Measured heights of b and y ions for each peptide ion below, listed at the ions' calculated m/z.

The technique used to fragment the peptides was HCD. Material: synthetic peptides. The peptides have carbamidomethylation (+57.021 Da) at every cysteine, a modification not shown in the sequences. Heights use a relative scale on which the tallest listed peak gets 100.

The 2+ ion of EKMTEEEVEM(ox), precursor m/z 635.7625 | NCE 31
166.053 [100] y1
258.145 [5] b2
295.096 [34] y2
389.185 [9] b3
394.164 [9] y3
439.184 [1] b7²⁺
488.718 [1] b8²⁺
490.233 [4] b4
523.207 [3] y4
619.276 [6] b5
652.249 [2] y5
748.318 [5] b6
781.292 [1] y6
877.361 [12] b7
976.429 [12] b8
1105.472 [10] b9

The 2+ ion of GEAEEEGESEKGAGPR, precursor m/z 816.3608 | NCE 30
187.071 [34] b2
258.108 [30] b3
272.172 [9] y2
329.193 [12] y3
387.151 [19] b4
457.252 [44] y5
494.246 [9] y10²⁺
516.194 [19] b5
558.768 [15] y11²⁺
585.347 [19] y6
623.289 [34] y12²⁺
687.810 [27] y13²⁺
714.389 [11] y7
723.329 [69] y14²⁺
801.421 [50] y8
930.464 [21] y9
987.485 [100] y10
1116.528 [62] y11
1245.571 [50] y12
1374.613 [10] y13

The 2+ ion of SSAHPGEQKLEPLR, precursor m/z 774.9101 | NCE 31
175.071 [1] b2
175.119 [5] y1
383.167 [47] b4
385.256 [15] y3
480.220 [2] b5
514.298 [4] y4
535.304 [1] y9²⁺
537.242 [1] b6
583.830 [26] y10²⁺
627.382 [4] y5
652.359 [14] y11²⁺
666.284 [3] b7
687.878 [5] y12²⁺
731.394 [2] y13²⁺
755.477 [3] y6
794.343 [2] b8
883.536 [5] y7
922.438 [2] b9
1012.579 [2] y8
1035.522 [1] b10
1069.600 [9] y9
1164.564 [7] b11
1166.653 [100] y10
1303.712 [2] y11
1374.701 [2] b13

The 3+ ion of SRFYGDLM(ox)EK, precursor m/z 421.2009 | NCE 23
147.113 [69] y1
244.140 [29] b2
268.641 [20] y4²⁺
276.155 [13] y2
363.664 [14] b6²⁺
391.209 [96] b3
423.191 [58] y3
536.275 [58] y4
554.272 [52] b4
611.294 [47] b5
651.302 [60] y5
708.323 [100] y6
726.321 [72] b6

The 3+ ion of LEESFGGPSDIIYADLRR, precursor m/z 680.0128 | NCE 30
175.119 [19] y1
243.134 [52] b2
372.177 [10] b3
444.304 [11] y3
459.209 [4] b4
510.303 [9] y8²⁺
659.859 [19] y11²⁺
688.370 [30] y12²⁺
716.881 [100] y13²⁺
790.415 [44] y14²⁺
833.931 [64] y15²⁺
898.452 [69] y16²⁺
906.516 [5] y7
962.974 [16] y17²⁺

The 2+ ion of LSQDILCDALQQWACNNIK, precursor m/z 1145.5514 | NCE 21
147.113 [14] y1
260.197 [15] y2
329.182 [4] b3
374.240 [21] y3
444.209 [35] b4
488.283 [32] y4
557.293 [54] b5
648.313 [74] y5
670.377 [45] b6
719.350 [100] y6
830.408 [19] b7
867.409 [5] y14²⁺
905.430 [85] y7
923.951 [5] y15²⁺
945.435 [25] b8
981.464 [6] y16²⁺
1016.472 [52] b9
1033.488 [81] y8
1045.493 [13] y17²⁺
1089.009 [5] y18²⁺
1129.556 [54] b10
1161.547 [78] y9
1257.614 [43] b11
1274.631 [38] y10
1345.668 [23] y11
1385.673 [35] b12
1460.695 [26] y12
1571.752 [25] b13
1620.726 [41] y13
1642.789 [18] b14
1733.810 [29] y14
1802.820 [6] b15
1846.894 [3] y15
1916.863 [4] b16

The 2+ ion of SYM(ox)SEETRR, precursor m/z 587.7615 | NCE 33
175.119 [100] y1
251.103 [61] b2
281.159 [18] y4²⁺
345.680 [11] y5²⁺
389.196 [17] y6²⁺
432.268 [30] y3
462.714 [13] y7²⁺
690.353 [11] y5
777.385 [26] y6
1000.404 [12] b8

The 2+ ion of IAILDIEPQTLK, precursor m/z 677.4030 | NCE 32
147.113 [8] y1
185.128 [93] b2
260.197 [4] y2
298.213 [54] b3
358.203 [1] y6²⁺
361.245 [10] y3
411.297 [3] b4
472.258 [1] y8²⁺
489.303 [3] y4
526.324 [12] b5
528.800 [1] y9²⁺
586.356 [94] y5
639.408 [2] b6
715.398 [33] y6
828.483 [37] y7
943.509 [100] y8
1056.594 [83] y9
1169.678 [19] y10
1240.715 [10] y11

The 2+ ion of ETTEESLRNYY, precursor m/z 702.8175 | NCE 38
182.081 [53] y1
231.098 [52] b2
345.145 [20] y2
615.289 [31] y4
728.373 [35] y5
815.405 [100] y6
944.447 [89] y7
946.448 [18] b8
1073.490 [44] y8
1174.537 [45] y9
1275.585 [16] y10

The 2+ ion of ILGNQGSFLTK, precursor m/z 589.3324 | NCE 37
147.113 [27] y1
227.175 [45] b2
248.160 [54] y2
284.197 [10] b3
361.245 [35] y3
390.716 [1] y7²⁺
398.240 [3] b4
447.738 [1] y8²⁺
508.313 [31] y4
526.298 [1] b5
532.790 [2] y10²⁺
595.345 [18] y5
652.366 [63] y6
780.425 [15] y7
817.420 [2] b8
894.468 [13] y8
951.489 [100] y9
1064.573 [18] y10

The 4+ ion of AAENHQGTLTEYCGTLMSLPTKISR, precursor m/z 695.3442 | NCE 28
143.081 [10] b2
175.119 [5] y1
262.151 [4] y2
351.219 [16] y6²⁺
375.235 [4] y3
405.180 [9] b8²⁺
407.761 [3] y7²⁺
451.277 [7] y8²⁺
461.723 [5] b9²⁺
488.595 [13] y13³⁺
512.246 [20] b10²⁺
516.797 [19] y9²⁺
523.226 [6] b5
542.950 [18] y14³⁺
573.339 [15] y10²⁺
576.768 [18] b11²⁺
619.646 [5] y16³⁺
623.863 [11] y11²⁺
651.284 [7] b6
652.374 [96] y12²⁺
658.299 [9] b12²⁺
701.430 [50] y6
708.306 [9] b7
732.389 [100] y13²⁺
798.403 [7] y21³⁺
809.354 [26] b8
813.921 [93] y14²⁺
836.418 [6] y22³⁺
878.442 [45] y15²⁺
879.432 [26] y23³⁺
901.547 [22] y8
922.438 [29] b9
928.966 [34] y16²⁺
1023.485 [7] b10
1032.587 [15] y9
1145.671 [6] y10
1152.528 [21] b11
1315.591 [8] b12

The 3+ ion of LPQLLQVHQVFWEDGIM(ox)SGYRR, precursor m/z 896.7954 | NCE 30
175.119 [27] y1
211.144 [33] b2
339.203 [100] b3
452.287 [65] b4
478.243 [66] y8²⁺
535.756 [6] y9²⁺
565.371 [15] b5
693.429 [11] b6
766.851 [12] y12²⁺
816.385 [8] y13²⁺
880.415 [18] y14²⁺
948.944 [63] y15²⁺
955.478 [23] y8
998.478 [36] y16²⁺
1062.508 [57] y17²⁺
1119.050 [58] y18²⁺
1175.592 [58] y19²⁺
1239.621 [29] y20²⁺

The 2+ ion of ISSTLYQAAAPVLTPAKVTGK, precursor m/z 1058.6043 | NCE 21
204.134 [2] y2
305.182 [11] y3
389.203 [6] b4
404.250 [3] y4
502.287 [8] b5
532.345 [2] y5
665.350 [6] b6
700.435 [28] y7
793.409 [7] b7
801.483 [12] y8
807.964 [11] y16²⁺
864.446 [13] b8
914.567 [7] y9
915.030 [3] y18²⁺
935.483 [17] b9
957.041 [3] b19²⁺
985.552 [2] b20²⁺
1006.520 [40] b10
1110.688 [100] y11
1181.725 [33] y12
1202.642 [3] b12
1252.762 [29] y13
1323.799 [22] y14
1451.858 [13] y15
1614.921 [9] y16
1812.027 [5] b18